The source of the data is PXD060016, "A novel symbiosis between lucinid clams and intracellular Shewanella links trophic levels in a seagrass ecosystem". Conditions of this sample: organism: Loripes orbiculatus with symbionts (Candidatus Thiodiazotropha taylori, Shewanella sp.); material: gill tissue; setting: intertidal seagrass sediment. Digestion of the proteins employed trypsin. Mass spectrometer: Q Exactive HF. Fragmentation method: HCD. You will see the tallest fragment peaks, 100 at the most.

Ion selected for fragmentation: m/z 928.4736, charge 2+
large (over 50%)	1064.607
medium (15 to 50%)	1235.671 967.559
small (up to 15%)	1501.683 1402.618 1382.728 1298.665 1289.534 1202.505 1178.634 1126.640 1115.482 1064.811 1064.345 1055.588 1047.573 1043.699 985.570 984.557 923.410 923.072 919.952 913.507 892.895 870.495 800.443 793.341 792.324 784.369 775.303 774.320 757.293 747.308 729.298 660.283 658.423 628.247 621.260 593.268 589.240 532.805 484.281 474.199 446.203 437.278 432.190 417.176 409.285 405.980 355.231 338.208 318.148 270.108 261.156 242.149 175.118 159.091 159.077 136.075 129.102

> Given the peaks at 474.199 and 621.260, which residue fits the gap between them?
For a gap of 147.061, the match is phenylalanine (F), with residue mass 147.068.

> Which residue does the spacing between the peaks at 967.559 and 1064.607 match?
Difference 97.048, in line with proline (P) (residue mass 97.053).

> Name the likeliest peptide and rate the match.
  GTEWFGNPPPDLSVIAR 98%

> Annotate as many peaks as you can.
b2 at 159.077, immonium W at 159.091, y1 at 175.118, b3-H2O at 270.108, int TEW at 417.176, a4 at 446.203, b4 at 474.199, y9^2+ at 484.281, y10^2+ at 532.805, a5 at 593.268, b5 at 621.260, y6 at 658.423, b6-H2O at 660.283, b7-H2O at 774.320, b7-NH3 at 775.303, b7 at 792.324, y8 at 870.495, precursor-NH3^2+ at 919.952, y9 at 967.559, y10-NH3 at 1047.573, y10 at 1064.607, y11 at 1178.634, y12 at 1235.671, y13 at 1382.728